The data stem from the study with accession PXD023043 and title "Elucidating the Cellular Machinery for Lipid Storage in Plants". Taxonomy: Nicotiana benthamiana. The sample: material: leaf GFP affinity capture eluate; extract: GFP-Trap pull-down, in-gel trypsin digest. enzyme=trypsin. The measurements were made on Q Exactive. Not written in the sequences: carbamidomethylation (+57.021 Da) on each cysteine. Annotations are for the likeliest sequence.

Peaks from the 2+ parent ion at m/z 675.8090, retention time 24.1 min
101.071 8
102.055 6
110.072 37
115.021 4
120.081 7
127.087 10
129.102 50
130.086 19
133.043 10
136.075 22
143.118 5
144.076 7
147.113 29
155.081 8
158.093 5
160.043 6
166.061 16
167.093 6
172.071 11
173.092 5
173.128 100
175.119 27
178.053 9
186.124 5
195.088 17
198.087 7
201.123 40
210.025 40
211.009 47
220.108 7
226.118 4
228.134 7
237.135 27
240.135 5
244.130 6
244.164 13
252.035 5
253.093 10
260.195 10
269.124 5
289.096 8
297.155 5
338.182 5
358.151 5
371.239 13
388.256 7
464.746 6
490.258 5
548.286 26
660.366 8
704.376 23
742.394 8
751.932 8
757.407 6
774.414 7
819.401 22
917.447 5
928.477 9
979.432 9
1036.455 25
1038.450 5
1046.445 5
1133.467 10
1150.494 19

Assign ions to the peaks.
101.071 imm Q, 129.102 y1-18, 130.086 y1-17, 133.043 imm C(cam), 147.113 y1, 173.128 a2, 201.123 b2, 260.195 y2, 297.155 b3-18, 388.256 y3, 548.286 y4, 704.376 y6, 819.401 y7, 979.432 y8, 1036.455 y9, 1133.467 y10-17, 1150.494 y10

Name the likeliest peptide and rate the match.
SLNGCDGVCQIK - 0.99